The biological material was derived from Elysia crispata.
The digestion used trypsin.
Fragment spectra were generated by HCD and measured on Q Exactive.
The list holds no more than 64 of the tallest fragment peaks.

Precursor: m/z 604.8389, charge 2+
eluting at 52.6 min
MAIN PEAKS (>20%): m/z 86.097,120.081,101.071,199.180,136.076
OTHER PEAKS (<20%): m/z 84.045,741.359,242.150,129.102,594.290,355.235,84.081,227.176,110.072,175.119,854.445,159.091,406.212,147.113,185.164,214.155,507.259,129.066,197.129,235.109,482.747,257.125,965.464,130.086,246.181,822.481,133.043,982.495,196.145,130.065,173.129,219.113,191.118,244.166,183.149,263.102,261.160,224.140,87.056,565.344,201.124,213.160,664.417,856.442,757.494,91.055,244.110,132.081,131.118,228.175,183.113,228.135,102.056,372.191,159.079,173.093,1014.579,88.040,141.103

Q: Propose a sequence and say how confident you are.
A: ILQLFSTC(cam)VK
Certainty: 99%

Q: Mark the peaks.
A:
ion	m/z
imm(Q-NH3)	84.045
imm(K-NH3)	84.081
imm(L/I)	86.097
imm(Q)	101.071
imm(F)	120.081
y1-H2O	129.102
y1-NH3	130.086
imm(C(cam))	133.043
y1	147.113
a2	199.180
int(LQ-CO)	214.155
b2	227.176
int(FS)	235.109
int(LQ)	242.150
y2	246.181
int(LF)	261.160
b3	355.235
y3	406.212
y8-H2O^2	482.747
y4	507.259
y5	594.290
y6	741.359
y7	854.445
y8	982.495

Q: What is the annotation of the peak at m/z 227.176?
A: mz=227.176; ion=b2; description=the first 2 residues (IL), charge 1+

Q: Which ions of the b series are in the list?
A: b2 and b3.

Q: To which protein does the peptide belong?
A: Uncharacterized protein (RRG08_056550, A0AAE1CX29), residues 383 to 392.